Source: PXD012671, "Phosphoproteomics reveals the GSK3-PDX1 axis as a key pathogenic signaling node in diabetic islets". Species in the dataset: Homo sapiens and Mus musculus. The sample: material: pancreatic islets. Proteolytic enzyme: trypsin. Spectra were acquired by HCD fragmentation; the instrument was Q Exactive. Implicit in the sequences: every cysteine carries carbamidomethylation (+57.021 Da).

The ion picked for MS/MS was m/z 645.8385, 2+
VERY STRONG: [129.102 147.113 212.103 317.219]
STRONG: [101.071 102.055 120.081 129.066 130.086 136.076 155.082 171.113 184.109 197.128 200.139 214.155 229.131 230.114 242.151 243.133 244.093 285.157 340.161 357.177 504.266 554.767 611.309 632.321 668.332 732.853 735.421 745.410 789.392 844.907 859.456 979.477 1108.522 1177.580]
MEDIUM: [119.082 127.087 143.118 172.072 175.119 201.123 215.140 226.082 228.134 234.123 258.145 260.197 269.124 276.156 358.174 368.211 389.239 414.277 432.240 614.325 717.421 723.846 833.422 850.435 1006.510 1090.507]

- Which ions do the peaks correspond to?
  101.071 imm. Q, 102.055 imm. E, 120.081 imm. F, 129.102 y1-H2O, 130.086 y1-NH3, 143.118 a2, 147.113 y1, 171.113 b2, 258.145 y2-H2O, 276.156 y2, 285.157 b3, 357.177 internal-LQD, 389.239 y3, 504.266 y4, 632.321 y5, 745.410 y6, 859.456 y7, 1006.510 y8, 1177.580 y10

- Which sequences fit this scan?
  {"LGNFNLQDIEK": "99%"}
Likely also present: AGTQIENIEEDFRDGLK (3+, m/z 645.65): 129.066 b2, 230.114 b3, 260.197 y2, 317.219 y3, 358.174 b4, 1108.522 y9